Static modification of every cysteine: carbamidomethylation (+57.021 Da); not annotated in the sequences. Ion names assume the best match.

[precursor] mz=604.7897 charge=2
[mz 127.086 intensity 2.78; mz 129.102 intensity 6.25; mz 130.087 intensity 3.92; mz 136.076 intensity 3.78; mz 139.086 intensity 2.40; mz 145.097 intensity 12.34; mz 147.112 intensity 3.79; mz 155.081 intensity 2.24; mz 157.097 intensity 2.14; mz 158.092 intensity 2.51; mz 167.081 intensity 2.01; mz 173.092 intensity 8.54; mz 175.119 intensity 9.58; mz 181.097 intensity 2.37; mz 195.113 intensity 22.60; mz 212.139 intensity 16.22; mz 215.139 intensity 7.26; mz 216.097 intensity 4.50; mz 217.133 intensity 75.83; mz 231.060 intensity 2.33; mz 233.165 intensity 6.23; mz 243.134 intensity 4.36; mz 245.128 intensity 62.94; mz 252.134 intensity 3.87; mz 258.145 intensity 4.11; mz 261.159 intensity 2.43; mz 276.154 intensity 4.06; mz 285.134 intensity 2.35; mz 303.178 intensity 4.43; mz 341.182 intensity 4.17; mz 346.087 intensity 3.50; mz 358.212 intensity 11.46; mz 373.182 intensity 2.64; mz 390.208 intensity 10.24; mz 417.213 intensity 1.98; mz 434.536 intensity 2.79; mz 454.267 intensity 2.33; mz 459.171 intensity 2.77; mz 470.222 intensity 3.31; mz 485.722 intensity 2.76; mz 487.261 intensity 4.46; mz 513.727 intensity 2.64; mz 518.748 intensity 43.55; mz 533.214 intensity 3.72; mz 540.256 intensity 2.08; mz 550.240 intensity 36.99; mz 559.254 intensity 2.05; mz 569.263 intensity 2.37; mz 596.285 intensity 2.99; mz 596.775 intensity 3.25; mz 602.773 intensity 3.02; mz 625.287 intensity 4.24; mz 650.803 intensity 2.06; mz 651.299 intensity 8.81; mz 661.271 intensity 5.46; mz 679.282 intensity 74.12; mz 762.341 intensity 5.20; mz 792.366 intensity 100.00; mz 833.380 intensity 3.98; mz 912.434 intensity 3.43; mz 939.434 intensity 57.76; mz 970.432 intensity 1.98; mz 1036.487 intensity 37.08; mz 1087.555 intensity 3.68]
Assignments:
145.10 a2+
155.08 b2-H2O+
158.09 y1-NH3+
173.09 b2+
175.12 y1+
215.14 IE-CO internal
216.10 SGA internal
217.13 PF-CO internal
233.17 FI-CO internal
243.13 IE internal
245.13 PF internal
252.13 b3-H2O+
261.16 FI internal
303.18 y3+
358.21 PFI internal
373.18 y4-NH3+
390.21 y4+
417.21 b4+
470.22 y8++
518.75 y9++
533.21 y5-NH3+
550.24 y5+
661.27 y6-H2O+
679.28 y6+
792.37 y7+
939.43 y8+
1036.49 y9+
Putative peptide: ATPFIECSGAR
Confidence: very strong
PTMs: only the fixed ones; Intensity explained: 79%; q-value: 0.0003; From protein: Collagen alpha-6(IV) chain (COL4A6, Q14031); Precursor neutral mass: 1207.565 Da

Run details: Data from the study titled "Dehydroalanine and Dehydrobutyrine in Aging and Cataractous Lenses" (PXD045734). Organism of origin: Homo sapiens. Conditions of this sample: material: lens fiber cells; extract: urea-insoluble fraction. enzyme=trypsin. Recorded with HCD fragmentation (instrument: Q Exactive).